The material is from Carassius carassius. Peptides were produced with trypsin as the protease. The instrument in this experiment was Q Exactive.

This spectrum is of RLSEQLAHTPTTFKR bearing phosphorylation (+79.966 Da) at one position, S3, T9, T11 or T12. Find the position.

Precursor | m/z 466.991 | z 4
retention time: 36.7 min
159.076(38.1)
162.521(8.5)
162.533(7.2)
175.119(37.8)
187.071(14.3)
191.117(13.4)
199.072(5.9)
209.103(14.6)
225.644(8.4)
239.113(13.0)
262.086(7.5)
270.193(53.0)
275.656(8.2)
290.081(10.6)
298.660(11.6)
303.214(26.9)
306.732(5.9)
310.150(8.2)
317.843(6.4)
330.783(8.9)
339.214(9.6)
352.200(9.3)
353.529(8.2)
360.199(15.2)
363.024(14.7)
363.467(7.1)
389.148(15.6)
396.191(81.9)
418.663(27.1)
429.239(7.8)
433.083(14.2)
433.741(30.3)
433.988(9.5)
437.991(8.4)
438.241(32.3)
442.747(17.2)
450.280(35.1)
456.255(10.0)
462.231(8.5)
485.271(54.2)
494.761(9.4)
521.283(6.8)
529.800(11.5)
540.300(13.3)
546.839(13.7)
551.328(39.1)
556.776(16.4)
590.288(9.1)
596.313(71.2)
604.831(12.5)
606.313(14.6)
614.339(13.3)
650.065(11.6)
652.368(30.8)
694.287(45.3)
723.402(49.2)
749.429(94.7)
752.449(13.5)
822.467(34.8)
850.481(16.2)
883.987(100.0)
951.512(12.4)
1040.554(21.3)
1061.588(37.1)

The site is S3, and the peptide is written RLS[+79.9663]EQLAHTPTTFKR. Putting the modification on S3 matches y9³⁺ at 353.529, b5 at 694.287 and y7 at 850.481; putting it on T9 does not. Placement on S3 fits y5 at 652.368, b5 at 694.287 and y6 at 749.429; placement on T11 does not. Compatible with y4 at 551.328, b5 at 694.287 and y6 at 749.429: S3. Not compatible: T12.

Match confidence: confident, 99%
Interpreted peaks: 175.119 (y1); 209.103 (internal AH); 225.644 (y3²⁺); 239.113 (internal HT); 270.193 (b2); 298.660 (b5-H3PO4²⁺); 303.214 (y2); 310.150 (internal AHT); 339.214 (b3-H3PO4); 353.529 (y9³⁺); 450.280 (y3); 485.271 (y8-H2O²⁺); 521.283 (y9-NH3²⁺); 551.328 (y4); 596.313 (b5-H3PO4); 652.368 (y5); 694.287 (b5); 749.429 (y6); 850.481 (y7); 1040.554 (y9-H2O)